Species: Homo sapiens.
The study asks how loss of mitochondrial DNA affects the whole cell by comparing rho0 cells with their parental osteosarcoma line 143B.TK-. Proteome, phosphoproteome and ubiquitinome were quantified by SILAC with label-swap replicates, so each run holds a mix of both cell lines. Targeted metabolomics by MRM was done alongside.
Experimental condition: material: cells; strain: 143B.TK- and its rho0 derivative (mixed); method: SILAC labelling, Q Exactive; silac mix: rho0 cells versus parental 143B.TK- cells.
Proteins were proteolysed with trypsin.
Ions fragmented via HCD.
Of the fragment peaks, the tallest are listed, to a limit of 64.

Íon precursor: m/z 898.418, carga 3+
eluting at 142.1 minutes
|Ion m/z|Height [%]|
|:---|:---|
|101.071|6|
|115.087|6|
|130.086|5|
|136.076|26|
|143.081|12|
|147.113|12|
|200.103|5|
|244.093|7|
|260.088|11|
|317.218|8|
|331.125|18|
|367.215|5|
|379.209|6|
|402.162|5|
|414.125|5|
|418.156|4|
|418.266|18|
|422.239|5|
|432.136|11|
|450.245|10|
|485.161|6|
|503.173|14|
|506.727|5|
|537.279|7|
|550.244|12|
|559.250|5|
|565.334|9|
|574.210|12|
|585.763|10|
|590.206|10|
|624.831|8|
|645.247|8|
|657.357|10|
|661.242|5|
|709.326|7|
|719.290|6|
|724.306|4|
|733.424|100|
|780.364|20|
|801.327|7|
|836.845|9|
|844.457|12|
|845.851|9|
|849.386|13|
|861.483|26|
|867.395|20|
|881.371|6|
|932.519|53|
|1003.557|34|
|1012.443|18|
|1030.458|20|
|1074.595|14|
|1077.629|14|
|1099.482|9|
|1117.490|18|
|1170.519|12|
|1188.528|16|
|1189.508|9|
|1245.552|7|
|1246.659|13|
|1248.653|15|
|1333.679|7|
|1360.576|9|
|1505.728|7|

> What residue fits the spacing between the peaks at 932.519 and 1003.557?
The spacing of 71.038 matches alanine (A), whose residue mass is 71.037.

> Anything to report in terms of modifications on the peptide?
Reportable modification: yes; carbamylation on the N-terminus.

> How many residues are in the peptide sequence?
The peptide has 28 residues.

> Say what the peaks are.
147.113 is y1 +K | 317.218 is y3 +GI | 418.266 is y4 +T | 565.334 is y5 +F | 733.424 is y7 +PA | 367.215 is y7(2+) | 861.483 is y8 +Q | 932.519 is y9 +A | 1003.557 is y10 +A | 1074.595 is y11 +A | 1333.679 is y14 +SGD | 1505.728 is y16 +GD | 143.081 is b1 +(carb)-V | 379.209 is b3 +VH | 450.245 is b4 +A | 537.279 is b5 +S | 709.326 is b7 +GD | 780.364 is b8 +A | 867.395 is b9 +S | 1030.458 is b10 +Y | 1117.490 is b11 +S | 559.250 is b11(2+) | 1188.528 is b12 +A | 1245.552 is b13 +G | 1360.576 is b14 +D | 724.306 is b15(2+) +S | 845.851 is b18(2+) +GDA | 881.371 is b19(2+) +A | 130.086 is y1-17 | 844.457 is y8-17 | 422.239 is y8-18(2+) | 849.386 is b9-18 | 1012.443 is b10-18 | 506.727 is b10-18(2+) | 1099.482 is b11-18 | 550.244 is b11-18(2+) | 1170.519 is b12-18 | 585.763 is b12-18(2+) | 801.327 is b17-18(2+) | 836.845 is b18-18(2+) | 115.087 is a1 | 200.103 is internal-AQ | 244.093 is internal-GDA | 260.088 is internal-SGD | 331.125 is internal-ASGD | 101.071 is Imm-Q | 136.076 is Imm-Y

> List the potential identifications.
(carb)-VVHASGDASYSAGDSGDAAAQPAFTGIK, 0.99

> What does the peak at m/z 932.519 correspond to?
Assignment for m/z 932.519: y9, i.e. the last 9 residues (AQPAFTGIK), charge 1+.

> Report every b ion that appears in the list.
b1, b3, b4, b5, b7, b8, b9, b10, b11, b12, b13, b14, b15, b18 and b19.

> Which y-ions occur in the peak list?
y1, y3, y4, y5, y7, y8, y9, y10, y11, y14 and y16.